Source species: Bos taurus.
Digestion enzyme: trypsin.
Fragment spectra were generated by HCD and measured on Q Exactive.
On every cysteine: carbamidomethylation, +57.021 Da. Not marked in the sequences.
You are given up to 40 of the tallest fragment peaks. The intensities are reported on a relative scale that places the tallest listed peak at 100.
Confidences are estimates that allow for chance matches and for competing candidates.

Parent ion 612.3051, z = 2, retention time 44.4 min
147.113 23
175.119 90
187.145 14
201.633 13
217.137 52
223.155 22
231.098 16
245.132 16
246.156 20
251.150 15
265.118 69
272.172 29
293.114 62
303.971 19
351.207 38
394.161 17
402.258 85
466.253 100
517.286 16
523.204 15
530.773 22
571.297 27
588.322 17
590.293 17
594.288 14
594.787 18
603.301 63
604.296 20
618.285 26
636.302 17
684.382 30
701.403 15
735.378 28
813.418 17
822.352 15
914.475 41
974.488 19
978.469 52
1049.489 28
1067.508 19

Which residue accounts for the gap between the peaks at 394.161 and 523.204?
The match is glutamate (E): gap 129.043, residue mass 129.043.

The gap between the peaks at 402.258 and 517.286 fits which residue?
Measured gap 115.028 versus residue mass 115.027: a match to aspartate (D).

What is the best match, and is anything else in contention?
YETELADARR
Estimated probability: 99%

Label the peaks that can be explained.
175.119,y1
402.258,y3
517.286,y4
588.322,y5
701.403,y6
351.207,y6 2+
466.253,y8 2+
530.773,y9 2+
293.114,b2
394.161,b3
523.204,b4
822.352,b7
1049.489,b9
571.297,y5-NH3
684.382,y6-NH3
813.418,y7-NH3
914.475,y8-NH3
265.118,a2
603.301,prec-H2O 2+
231.098,int. ET